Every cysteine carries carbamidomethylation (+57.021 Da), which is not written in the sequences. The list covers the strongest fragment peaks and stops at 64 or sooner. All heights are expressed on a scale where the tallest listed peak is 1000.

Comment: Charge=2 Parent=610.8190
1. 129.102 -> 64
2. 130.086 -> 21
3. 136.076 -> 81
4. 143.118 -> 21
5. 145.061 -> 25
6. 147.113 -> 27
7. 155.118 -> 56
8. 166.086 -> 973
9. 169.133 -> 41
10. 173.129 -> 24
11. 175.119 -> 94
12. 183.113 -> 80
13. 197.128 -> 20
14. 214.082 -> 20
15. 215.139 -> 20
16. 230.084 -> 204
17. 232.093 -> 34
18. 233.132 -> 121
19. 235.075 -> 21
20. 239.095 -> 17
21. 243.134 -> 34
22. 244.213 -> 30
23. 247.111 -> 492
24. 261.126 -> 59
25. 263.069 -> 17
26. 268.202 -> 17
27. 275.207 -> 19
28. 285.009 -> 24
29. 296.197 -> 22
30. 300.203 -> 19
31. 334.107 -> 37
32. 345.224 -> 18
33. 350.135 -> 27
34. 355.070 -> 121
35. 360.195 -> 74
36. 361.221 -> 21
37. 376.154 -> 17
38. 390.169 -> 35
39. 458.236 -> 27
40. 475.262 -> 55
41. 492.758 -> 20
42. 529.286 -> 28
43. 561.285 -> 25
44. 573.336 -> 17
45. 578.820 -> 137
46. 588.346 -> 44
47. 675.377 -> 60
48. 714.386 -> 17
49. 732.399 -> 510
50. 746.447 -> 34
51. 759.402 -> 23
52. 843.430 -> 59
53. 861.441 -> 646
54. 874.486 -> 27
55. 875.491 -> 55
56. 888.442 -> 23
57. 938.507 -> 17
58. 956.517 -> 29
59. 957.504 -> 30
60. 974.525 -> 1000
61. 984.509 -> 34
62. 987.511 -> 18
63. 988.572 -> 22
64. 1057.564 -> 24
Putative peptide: VM[Oxidation]IEGSINSVR [very high]
Modified residues: oxidation on M2
Calculated monoisotopic mass: 1219.6231 Da
Share of listed intensity explained: 63%
Bonds covered: 9 of 10
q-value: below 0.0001
Source protein: Actin-related protein 2/3 complex subunit 4 (EHI_030820, C4LSV0)
Species: Entamoeba histolytica
Stretches of unproven order: S9-V10
Labelled peaks:
| m/z | ion |
|---|---|
| 974.525 | y9 |
| 861.441 | y8 |
| 732.399 | y7 |
| 247.111 | b2 |
| 578.820 | precursor-CH4SO++ |
| 233.132 | internal M[Oxidation]I-CO |
| 175.119 | y1 |
| 183.113 | b2-CH4SO |
| 360.195 | b3 |
| 675.377 | y6 |
| 261.126 | internal M[Oxidation]I |
| 843.430 | y8-H2O |
| 475.262 | y4 |
| 588.346 | y5 |
| 390.169 | internal M[Oxidation]IE |
| 243.134 | internal IE |
| 957.504 | y9-NH3 |
| 956.517 | y9-H2O |
| 529.286 | y10-CH4SO++ |
| 458.236 | y4-NH3 |
| 561.285 | y10++ |
| 145.061 | internal GS |
| 1057.564 | y10-CH4SO |
| 296.197 | b3-CH4SO |
| 361.221 | y3 |
| 215.139 | internal IE-CO |
| 714.386 | y7-H2O |

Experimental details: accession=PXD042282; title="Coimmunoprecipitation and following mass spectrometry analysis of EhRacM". Source organism: Entamoeba histolytica HM-1:IMSS. Recorded for this sample: strain: HM-1:IMSS; material: trophozoites; genotype: HA-EhRacM overexpression; treatment: DSP crosslinking; medium: BIS medium; extract: anti-HA co-immunoprecipitation eluate. Proteins were cut into peptides with trypsin. Instrument of acquisition: Orbitrap Fusion Lumos.